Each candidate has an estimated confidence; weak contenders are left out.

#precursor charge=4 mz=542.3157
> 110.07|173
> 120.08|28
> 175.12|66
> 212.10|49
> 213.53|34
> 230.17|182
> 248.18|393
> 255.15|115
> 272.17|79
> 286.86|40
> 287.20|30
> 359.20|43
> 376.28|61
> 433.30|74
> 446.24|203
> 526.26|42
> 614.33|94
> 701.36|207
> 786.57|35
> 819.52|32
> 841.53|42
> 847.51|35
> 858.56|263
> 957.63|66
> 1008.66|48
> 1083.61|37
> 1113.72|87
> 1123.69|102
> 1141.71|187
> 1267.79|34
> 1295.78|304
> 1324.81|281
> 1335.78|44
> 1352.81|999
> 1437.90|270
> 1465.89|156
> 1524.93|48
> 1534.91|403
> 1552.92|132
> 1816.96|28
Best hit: [TMT6plex]-RK[TMT6plex]DVPSPGGLSAPSSPR
Confidence in the match: confident
Competing matches: none
Modified residues: a TMT 6/10/11-plex tag on the N-terminus and a TMT 6/10/11-plex tag on K2; Monoisotopic mass: 2165.2322 Da; Cleavages seen: 11 of 16; Measured neutral mass: 2165.234 Da; Stretches of unproven order: R1-D3, P5-S6, P7-G8, A12-P13
Fragment annotation:
y1+	175.12
int. PGG	212.10
intact tag	230.17
y2-NH3+	255.15
y2+	272.17
b3+++	286.86
y3+	359.20
y4+	446.24
y5-NH3+	526.26
y6+	614.33
y7+	701.36
b3-NH3+	841.53
b3+	858.56
b4+	957.63
a6+	1113.72
b6-H2O+	1123.69
b6+	1141.71
a8+	1267.79
b8+	1295.78
a9+	1324.81
b9-NH3+	1335.78
b9+	1352.81
a10+	1437.90
b10+	1465.89
a11+	1524.93
b11-H2O+	1534.91
b11+	1552.92

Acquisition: Sample from Homo sapiens. Experimental condition: material: esophageal biopsy; multiplexed: Barrett's esophagus, paired adjacent normal and non-Barrett's control biopsies. The proteins were cleaved with trypsin. MS instrument: Q Exactive HF-X. Note that fragments of known charge are reported as if singly charged.